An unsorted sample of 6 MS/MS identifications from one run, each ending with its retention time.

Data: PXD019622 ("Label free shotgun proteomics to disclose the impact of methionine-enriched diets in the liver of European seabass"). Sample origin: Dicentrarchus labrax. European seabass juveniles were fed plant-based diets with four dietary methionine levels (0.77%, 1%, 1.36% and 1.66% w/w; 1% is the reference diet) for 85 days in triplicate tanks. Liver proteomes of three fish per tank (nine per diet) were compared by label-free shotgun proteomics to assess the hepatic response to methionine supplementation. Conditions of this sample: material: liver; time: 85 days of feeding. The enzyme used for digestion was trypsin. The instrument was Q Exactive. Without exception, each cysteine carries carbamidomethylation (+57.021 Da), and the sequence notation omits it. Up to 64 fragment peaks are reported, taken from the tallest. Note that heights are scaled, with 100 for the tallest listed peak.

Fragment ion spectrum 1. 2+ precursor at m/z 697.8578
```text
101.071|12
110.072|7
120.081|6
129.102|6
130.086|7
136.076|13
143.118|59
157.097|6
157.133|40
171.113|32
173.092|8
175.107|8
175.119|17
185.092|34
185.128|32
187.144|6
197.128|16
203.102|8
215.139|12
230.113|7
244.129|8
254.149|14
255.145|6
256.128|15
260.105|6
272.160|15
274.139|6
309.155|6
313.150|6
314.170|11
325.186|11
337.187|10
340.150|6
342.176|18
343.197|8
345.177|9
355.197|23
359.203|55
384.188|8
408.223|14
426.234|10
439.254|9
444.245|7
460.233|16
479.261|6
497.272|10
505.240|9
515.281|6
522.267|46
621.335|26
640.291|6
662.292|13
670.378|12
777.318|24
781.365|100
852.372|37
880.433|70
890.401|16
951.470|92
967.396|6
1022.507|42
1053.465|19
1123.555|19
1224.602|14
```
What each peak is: 136.08 is imm(Y); 143.12 is a2; 157.10 is internal-PS-28; 171.11 is b2; 173.09 is internal-TA; 175.11 is internal-TT-28; 175.12 is y1; 185.09 is internal-PS; 187.14 is internal-IT-28; 197.13 is internal-IT-18; 203.10 is internal-TT; 215.14 is internal-IT; 244.13 is internal-TAA; 254.15 is b3-18; 256.13 is internal-TTA-18; 260.11 is internal-VC; 272.16 is b3; 274.14 is internal-TTA; 342.18 is y3-17; 343.20 is internal-TAAV; 345.18 is internal-TTAA; 355.20 is b4-18; 359.20 is y3; 426.23 is b5-18; 444.25 is b5; 497.27 is b6-18; 505.24 is y4-17; 515.28 is b6; 522.27 is y4; 621.34 is y5; 781.37 is y6; 880.43 is y7; 951.47 is y8; 1022.51 is y9; 1123.56 is y10; 1224.60 is y11
Candidate sequences:
1. GITTAAVCVYPSR [99%]
Probably mixed in: ALELDPDNDTYK, charge 2, m/z 697.33; its peaks: 185.13 is b2; 314.17 is b3; 640.29 is y5; 852.37 is y7; 967.40 is y8
Recorded at 62.7 min

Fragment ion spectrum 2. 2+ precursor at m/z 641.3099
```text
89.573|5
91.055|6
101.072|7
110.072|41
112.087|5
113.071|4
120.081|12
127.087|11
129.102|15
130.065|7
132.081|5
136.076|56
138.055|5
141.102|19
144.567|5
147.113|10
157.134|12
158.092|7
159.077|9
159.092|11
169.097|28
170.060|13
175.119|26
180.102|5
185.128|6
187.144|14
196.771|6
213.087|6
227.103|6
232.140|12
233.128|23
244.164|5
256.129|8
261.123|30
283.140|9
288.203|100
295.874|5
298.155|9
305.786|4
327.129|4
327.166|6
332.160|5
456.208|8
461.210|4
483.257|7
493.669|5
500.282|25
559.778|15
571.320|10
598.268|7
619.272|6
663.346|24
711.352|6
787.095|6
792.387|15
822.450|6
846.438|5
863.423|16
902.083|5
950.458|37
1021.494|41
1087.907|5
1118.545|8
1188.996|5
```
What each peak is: 112.09 is imm(R-17); 136.08 is imm(Y); 141.10 is internal-PA-28; 158.09 is y1-17; 159.08 is internal-AS; 169.10 is internal-PA; 175.12 is y1; 213.09 is internal-PD; 233.13 is a2; 256.13 is internal-PAS; 261.12 is b2; 288.20 is y2; 327.17 is internal-PASA; 332.16 is b3; 456.21 is internal-PASAE; 483.26 is y4-17; 500.28 is y4; 559.78 is y10(2+); 619.27 is b6; 663.35 is y5; 792.39 is y6; 863.42 is y7; 950.46 is y8; 1021.49 is y9; 1118.55 is y10
Candidate sequences:
1. YPASAEYPDLR [99%]
Recorded at 57.5 min

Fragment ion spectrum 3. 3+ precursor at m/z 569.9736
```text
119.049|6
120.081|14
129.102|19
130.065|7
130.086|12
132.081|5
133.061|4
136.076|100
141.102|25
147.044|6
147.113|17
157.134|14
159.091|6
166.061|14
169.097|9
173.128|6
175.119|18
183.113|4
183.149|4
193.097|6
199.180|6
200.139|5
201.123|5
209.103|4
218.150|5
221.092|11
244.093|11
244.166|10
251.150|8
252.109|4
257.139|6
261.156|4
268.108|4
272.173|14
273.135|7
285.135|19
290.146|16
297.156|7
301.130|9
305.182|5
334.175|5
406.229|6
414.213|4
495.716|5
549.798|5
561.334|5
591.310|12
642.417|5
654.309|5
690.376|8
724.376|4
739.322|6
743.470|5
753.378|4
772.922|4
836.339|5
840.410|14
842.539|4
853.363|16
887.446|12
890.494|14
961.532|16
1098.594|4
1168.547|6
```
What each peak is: 129.10 is y1-18; 130.09 is y1-17; 136.08 is imm(Y); 147.11 is y1; 193.10 is a2; 200.14 is y2-18; 201.12 is y2-17; 218.15 is y2; 221.09 is b2; 305.18 is y3; 334.18 is b3; 406.23 is y4; 414.21 is internal-IYH; 549.80 is y11(2+); 591.31 is y6; 690.38 is y7; 772.92 is y15(2+); 887.45 is b8-18; 890.49 is y9; 961.53 is y10; 1098.59 is y11
Candidate sequences:
1. YGLIYHASLVGQTSAK [99%]
Recorded at 63.6 min

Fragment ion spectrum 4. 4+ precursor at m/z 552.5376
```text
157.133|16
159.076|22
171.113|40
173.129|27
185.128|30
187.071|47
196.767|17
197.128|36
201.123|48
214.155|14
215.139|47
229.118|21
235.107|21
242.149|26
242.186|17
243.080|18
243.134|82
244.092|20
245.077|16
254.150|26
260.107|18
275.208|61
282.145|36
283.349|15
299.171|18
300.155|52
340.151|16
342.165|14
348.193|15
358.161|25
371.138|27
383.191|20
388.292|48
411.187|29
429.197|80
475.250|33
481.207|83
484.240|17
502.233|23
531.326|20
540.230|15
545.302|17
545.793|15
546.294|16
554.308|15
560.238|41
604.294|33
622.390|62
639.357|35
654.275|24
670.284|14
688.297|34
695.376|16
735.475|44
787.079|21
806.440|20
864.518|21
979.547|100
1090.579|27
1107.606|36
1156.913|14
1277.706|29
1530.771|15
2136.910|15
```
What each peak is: 157.13 is internal-LA-28; 159.08 is a2; 171.11 is internal-GL; 185.13 is internal-LA; 187.07 is b2; 201.12 is internal-DL-28; 214.16 is internal-QI-28; 215.14 is internal-LE-28; 229.12 is internal-DL; 235.11 is internal-AY; 242.15 is internal-QI; 242.19 is internal-LK; 243.13 is internal-LE; 244.09 is internal-QD; 245.08 is internal-DE; 260.11 is internal-MQ; 275.21 is y2; 282.15 is b3-18; 299.17 is internal-GLQ; 300.16 is b3; 340.15 is internal-DLE-18; 348.19 is internal-LAY; 358.16 is internal-DLE; 388.29 is y3; 411.19 is b4-18; 429.20 is b4; 502.23 is internal-LEMQ; 545.30 is y9-18(2+); 545.79 is y9-17(2+); 546.29 is y9-17(2+)+i; 554.31 is y9(2+); 560.24 is b5; 622.39 is y5; 639.36 is y11(2+); 670.28 is b6-18; 688.30 is b6; 735.48 is y6; 864.52 is y7; 979.55 is y8; 1090.58 is y9-17; 1107.61 is y9; 1277.71 is y11
Candidate sequences:
1. ADLEMQIEGLQDELAYLKK [99%]
Recorded at 135.3 min

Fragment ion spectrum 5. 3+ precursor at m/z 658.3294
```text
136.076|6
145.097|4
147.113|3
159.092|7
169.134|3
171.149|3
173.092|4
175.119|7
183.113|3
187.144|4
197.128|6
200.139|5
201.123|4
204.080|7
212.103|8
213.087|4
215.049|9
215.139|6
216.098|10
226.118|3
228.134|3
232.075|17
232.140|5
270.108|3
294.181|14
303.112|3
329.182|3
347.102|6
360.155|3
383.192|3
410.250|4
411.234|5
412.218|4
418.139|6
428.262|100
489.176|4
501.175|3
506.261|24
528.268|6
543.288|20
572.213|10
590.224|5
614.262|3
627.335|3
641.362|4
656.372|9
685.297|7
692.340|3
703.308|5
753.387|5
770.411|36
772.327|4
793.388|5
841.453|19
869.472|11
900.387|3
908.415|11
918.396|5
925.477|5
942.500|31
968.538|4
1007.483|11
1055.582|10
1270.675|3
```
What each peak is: 145.10 is internal-AT-28; 169.13 is internal-PV-28; 173.09 is internal-AT; 175.12 is y1; 183.11 is internal-LS-18; 187.14 is internal-TL-28; 197.13 is internal-PV; 200.14 is internal-NI-28; 201.12 is internal-LS; 204.08 is a2; 213.09 is internal-DP; 215.14 is internal-TL; 216.10 is internal-SQ; 228.13 is internal-NI; 232.08 is b2; 232.14 is y2; 303.11 is b3; 329.18 is internal-LSQ; 347.10 is internal-CAD; 410.25 is y4-18; 411.23 is y4-17; 418.14 is b4; 428.26 is y4; 489.18 is b5; 543.29 is y5; 572.21 is b6-18; 590.22 is b6; 656.37 is y6; 685.30 is b7-18; 703.31 is b7; 753.39 is y7-17; 770.41 is y7; 772.33 is b8-18; 841.45 is y8; 900.39 is b9-18; 918.40 is b9; 925.48 is y9-17; 942.50 is y9; 1055.58 is y10; 1270.68 is y12
Candidate sequences:
1. ACADATLSQITANIDPVGR [99%]
Recorded at 113.3 min

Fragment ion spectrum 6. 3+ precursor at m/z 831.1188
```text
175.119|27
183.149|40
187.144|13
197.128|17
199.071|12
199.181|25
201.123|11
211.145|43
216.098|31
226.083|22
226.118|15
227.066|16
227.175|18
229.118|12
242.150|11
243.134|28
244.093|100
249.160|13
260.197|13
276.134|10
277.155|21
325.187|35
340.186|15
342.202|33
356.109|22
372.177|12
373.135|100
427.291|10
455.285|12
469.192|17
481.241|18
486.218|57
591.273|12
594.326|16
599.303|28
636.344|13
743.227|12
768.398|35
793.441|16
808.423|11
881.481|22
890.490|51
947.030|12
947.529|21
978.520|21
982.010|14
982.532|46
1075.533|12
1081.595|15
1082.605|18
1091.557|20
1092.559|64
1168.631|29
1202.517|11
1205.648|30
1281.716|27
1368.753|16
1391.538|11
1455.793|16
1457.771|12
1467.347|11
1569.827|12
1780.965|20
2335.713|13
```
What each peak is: 183.15 is internal-LP-28; 199.18 is internal-LI-28; 201.12 is internal-SL; 211.15 is internal-LP; 216.10 is a2; 226.08 is b2-18; 227.07 is b2-17; 227.18 is internal-LI; 242.15 is internal-QL; 243.13 is internal-EL; 244.09 is b2; 260.20 is y2; 325.19 is internal-PIN; 356.11 is b3-17; 372.18 is internal-EEL; 373.14 is b3; 469.19 is b4-17; 486.22 is b4; 599.30 is b5; 768.40 is y6; 881.48 is y7; 890.49 is y16(2+); 947.03 is y17(2+); 947.53 is y17(2+)+i; 982.53 is y8; 1081.60 is y9; 1082.61 is y9+i; 1168.63 is y10; 1281.72 is y11; 1368.75 is y12; 1455.79 is y13; 1569.83 is y14
Candidate sequences:
1. NEELILPINSSLSVTLHQDQLK [99%]
Recorded at 118.1 min